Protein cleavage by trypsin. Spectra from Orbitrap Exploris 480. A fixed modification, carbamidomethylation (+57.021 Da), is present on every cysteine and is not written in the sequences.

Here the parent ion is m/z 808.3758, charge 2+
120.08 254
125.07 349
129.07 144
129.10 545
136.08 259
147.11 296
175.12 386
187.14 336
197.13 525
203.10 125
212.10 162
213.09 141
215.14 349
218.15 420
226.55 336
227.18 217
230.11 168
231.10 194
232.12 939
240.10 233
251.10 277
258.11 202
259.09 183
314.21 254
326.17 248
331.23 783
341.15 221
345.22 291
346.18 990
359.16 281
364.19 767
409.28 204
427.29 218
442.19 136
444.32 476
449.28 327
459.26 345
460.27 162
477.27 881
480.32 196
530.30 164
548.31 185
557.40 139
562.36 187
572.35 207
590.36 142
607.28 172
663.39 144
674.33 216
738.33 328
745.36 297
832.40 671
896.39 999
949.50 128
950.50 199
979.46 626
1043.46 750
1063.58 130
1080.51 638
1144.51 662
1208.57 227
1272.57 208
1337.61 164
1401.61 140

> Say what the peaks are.
120.08,immonium F
175.12,y1
187.14,a2
197.13,b2-H2O
215.14,b2
326.17,b3-H2O
341.15,internal TEQ-H2O
345.22,y3
359.16,internal TEQ
607.28,y5
674.33,y6-CH4SO
738.33,y6
745.36,y7-CH4SO
832.40,y8-CH4SO
896.39,y8
979.46,y9-CH4SO
1043.46,y9
1080.51,y10-CH4SO
1144.51,y10
1208.57,y11-CH4SO
1272.57,y11
1337.61,y12-CH4SO
1401.61,y12

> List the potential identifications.
ITEQTFSAMM(+15.99)DAVR, probability 0.85; ITEQTFSAM(+15.99)MDAVR, probability 0.10
Positional isomers that this scan does not fully resolve.

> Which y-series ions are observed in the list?
y1, y3, y5, y6, y8, y9, y10, y11 and y12.

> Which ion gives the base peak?
mz=896.39; ion=y8; description=the last 8 residues (SAMMDAVR), charge 1+

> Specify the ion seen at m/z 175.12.
It is y1 at m/z 175.12: the last residue (R), charge 1+.